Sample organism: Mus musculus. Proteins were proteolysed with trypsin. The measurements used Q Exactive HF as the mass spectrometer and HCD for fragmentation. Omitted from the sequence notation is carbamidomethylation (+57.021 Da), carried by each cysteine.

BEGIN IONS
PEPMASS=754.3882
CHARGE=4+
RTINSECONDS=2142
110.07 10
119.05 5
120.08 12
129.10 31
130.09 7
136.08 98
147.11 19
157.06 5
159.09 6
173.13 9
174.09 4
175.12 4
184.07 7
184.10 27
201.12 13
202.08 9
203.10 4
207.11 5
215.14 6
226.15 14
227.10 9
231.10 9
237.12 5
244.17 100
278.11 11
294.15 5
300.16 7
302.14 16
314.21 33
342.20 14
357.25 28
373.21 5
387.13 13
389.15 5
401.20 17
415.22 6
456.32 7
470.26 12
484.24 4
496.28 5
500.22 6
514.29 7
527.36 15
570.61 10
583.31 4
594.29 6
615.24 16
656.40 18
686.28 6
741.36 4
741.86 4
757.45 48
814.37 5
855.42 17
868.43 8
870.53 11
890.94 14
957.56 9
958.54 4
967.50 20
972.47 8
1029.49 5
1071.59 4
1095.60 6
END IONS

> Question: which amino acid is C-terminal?
Lysine (K)

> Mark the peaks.
y1	147.11
y2	244.17
y3	357.25
y4	456.32
y5	527.36
y6	656.40
y7	757.45
y8	870.53
y9	957.56
y10	1071.59
b2	342.20
b3	470.26
b6	868.43
b7	967.50
b8	1095.60
b11++	741.36
b13++	855.42
b13+++	570.61
b14++	890.94
b14+++	594.29
b15++	972.47
b16++	1029.49
y1-H2O	129.10
y1-NH3	130.09
y2-H2O	226.15
a1	201.12
a2	314.21
int. NS-CO	174.09
int. NS-H2O	184.07
int. NS	202.08
int. TE-CO	203.10
int. LT	215.14
int. PE	227.10
int. TE	231.10
int. YN	278.11
int. LDA	300.16
int. TEA	302.14
int. PEC	387.13
int. CLD	389.15
int. TEAV	401.20
int. LTEA	415.22
int. PECL	500.22
int. PECLD	615.24
int. PECLDA	686.28
imm(H)	110.07
imm(F)	120.08
imm(Y)	136.08
b11++ M+1	741.86

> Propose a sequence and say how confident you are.
K[+100.0160]IQFHNVKPECLDAYNSLTEAVLPK (90%)

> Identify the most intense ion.
It is y2 at m/z 244.17: the last 2 residues (PK), charge 1+.

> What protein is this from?
Protein NipSnap homolog 1 (Nipsnap1, O55125), residues 73 to 97.

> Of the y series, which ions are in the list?
y1, y2, y3, y4, y5, y6, y7, y8, y9 and y10.

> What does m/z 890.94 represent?
m/z 890.94 is due to b14++, that is, the first 14 residues (KIQFHNVKPECLDA), charge 2+.